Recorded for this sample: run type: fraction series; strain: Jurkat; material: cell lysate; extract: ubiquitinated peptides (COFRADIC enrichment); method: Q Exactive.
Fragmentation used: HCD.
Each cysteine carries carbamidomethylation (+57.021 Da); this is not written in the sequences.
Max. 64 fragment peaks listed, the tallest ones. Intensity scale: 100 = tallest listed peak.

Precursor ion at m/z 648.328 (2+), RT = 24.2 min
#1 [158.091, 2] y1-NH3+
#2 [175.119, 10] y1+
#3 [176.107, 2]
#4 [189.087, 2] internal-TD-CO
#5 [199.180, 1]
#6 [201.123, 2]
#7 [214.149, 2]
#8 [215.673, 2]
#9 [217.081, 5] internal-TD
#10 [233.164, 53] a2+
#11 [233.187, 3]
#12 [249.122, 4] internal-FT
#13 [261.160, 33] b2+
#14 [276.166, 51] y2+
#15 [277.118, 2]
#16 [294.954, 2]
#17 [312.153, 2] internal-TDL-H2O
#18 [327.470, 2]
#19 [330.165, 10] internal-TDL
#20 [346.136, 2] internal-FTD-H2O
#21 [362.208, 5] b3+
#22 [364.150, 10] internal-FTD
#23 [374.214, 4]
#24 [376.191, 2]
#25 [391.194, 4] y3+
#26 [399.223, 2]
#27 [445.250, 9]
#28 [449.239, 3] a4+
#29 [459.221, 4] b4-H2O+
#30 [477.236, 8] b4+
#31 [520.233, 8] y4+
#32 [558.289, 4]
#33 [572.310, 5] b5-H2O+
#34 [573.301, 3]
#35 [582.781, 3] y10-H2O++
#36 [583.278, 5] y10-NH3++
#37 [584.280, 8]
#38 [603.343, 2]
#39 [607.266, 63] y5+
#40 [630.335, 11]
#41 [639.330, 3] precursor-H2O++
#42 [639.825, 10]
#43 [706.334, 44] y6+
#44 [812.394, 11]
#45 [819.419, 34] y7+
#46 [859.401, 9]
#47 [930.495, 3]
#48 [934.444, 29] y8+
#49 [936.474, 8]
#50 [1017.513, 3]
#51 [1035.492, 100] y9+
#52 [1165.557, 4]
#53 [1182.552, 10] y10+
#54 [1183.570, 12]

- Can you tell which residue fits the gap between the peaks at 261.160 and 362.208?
  The difference is 101.048, which corresponds to threonine (T), residue mass 101.048.

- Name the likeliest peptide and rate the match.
  IFTDLVSEDTR [confident]

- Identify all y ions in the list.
  y1, y2, y3, y4, y5, y6, y7, y8, y9 and y10.

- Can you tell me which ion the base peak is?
  m/z 1035.492 corresponds to y9+, i.e. the last 9 residues (TDLVSEDTR), charge 1+.